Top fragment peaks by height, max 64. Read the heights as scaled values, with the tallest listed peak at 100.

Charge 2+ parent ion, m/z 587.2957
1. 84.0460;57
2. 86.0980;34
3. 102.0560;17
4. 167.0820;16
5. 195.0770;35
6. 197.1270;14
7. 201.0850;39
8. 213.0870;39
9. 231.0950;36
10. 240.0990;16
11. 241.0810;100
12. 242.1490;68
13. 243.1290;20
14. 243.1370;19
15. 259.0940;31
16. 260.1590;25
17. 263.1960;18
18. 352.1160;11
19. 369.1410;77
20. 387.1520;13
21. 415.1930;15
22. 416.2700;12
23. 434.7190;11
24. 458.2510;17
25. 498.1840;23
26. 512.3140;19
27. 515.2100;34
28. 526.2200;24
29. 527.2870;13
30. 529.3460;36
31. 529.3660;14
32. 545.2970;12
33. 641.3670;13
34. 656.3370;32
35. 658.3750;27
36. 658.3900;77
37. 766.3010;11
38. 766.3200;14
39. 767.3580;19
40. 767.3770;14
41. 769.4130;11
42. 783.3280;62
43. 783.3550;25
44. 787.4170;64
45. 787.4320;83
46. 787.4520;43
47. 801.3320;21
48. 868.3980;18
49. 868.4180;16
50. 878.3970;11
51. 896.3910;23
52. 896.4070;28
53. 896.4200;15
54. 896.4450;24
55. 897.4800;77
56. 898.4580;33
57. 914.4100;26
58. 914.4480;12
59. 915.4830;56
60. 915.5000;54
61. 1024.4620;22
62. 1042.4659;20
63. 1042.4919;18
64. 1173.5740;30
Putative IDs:
  EEQEERIQL - near certain
PTMs: none
Molecular formula: C48H80N14O20
Calculated mass: 1172.5673 Da
Share of listed intensity explained: 60%
Backbone bonds with an ion: 7 of 8
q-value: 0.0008
Residues the ladder does not order: none
Peaks accounted for:
m/z 84.0460: Imm-E-H2O
m/z 86.0980: Imm-L/I
m/z 102.0560: a1
m/z 231.0950: a2
m/z 241.0810: b2-H2O
m/z 242.1490: y2-H2O
m/z 243.1370: y2-NH3
m/z 259.0940: b2
m/z 260.1590: y2
m/z 369.1410: b3-H2O
m/z 387.1520: b3
m/z 415.1930: internal EER
m/z 458.2510: y7²⁺
m/z 498.1840: b4-H2O
m/z 512.3140: y4-NH3
m/z 529.3460: y4
m/z 641.3670: y5-NH3
m/z 658.3900: y5
m/z 769.4130: y6-H2O
m/z 783.3280: b6-H2O
m/z 787.4320: y6
m/z 801.3320: b6
m/z 896.4070: b7-H2O
m/z 897.4800: y7-H2O
m/z 898.4580: y7-NH3
m/z 914.4100: b7
m/z 915.4830: y7
m/z 1024.4620: b8-H2O
m/z 1042.4919: b8
m/z 1173.5740: precursor

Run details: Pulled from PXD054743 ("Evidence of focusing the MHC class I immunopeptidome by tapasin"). organism=Homo sapiens. Recorded for this sample: strain: LCL 721.220; material: B-lymphoblast cell line; genotype: HLA-B*44:05 with tapasin; extract: MHC class I immunoaffinity purified peptides, acid eluted; fraction: 4. The peptides under study were measured in the absence of a protease digestion step. These spectra were measured on TripleTOF 5600.